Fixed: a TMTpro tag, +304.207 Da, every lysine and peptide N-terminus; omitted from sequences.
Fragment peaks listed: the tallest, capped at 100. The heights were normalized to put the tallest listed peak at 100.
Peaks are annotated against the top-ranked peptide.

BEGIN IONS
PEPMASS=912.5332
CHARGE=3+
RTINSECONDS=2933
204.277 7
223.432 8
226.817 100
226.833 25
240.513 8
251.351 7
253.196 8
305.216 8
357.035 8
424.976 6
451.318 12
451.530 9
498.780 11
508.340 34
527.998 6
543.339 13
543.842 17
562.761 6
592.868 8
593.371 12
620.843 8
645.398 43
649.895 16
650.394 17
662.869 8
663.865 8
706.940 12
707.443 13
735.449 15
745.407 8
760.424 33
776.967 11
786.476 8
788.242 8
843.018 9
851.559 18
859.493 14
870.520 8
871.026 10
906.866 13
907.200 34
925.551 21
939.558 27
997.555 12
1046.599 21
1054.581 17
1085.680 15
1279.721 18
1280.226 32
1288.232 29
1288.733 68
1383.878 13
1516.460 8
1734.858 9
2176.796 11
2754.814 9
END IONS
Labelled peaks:
| m/z | ion |
|---|---|
| 451.318 | y1+ |
| 508.340 | y2+ |
| 645.398 | y3+ |
| 760.424 | y4+ |
| 859.493 | y5+ |
| 498.780 | y6++ |
| 662.869 | y10++ |
| 851.559 | b2+ |
| 1085.680 | b4+ |
| 543.339 | b4++ |
| 592.868 | b5++ |
| 649.895 | b6++ |
| 870.520 | b11++ |
| 906.866 | precursor-NH3+++ |
| 305.216 | whole tag |
| 543.842 | b4++ iso1 |
| 650.394 | b6++ iso1 |
| 871.026 | b11++ iso1 |
| 907.200 | precursor-NH3+++ iso1 |
Leading candidate: NKPHVNIGTIGHVDHGK (near certain)
Monoisotopic mass: 2734.5813 Da
Backbone bonds with an ion: 11 of 16
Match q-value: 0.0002
Source protein: Elongation factor Tu (tuf, Q6MJ00)
Position in protein: 9-25

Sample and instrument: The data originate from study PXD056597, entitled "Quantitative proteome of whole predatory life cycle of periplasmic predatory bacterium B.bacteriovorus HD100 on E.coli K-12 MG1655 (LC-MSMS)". The material is from Bdellovibrio bacteriovorus HD100. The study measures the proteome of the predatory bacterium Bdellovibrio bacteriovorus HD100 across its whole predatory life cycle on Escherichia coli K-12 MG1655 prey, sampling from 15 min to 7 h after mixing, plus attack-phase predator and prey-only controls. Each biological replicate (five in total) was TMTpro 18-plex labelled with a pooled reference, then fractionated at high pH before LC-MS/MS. Sample details: strain: HD100 and K-12 MG1655; material: cell pellet; genotype: wild type; medium: Ca/HEPES buffer. The proteins underwent trypsin digestion. The measurements were made on Orbitrap Fusion Lumos.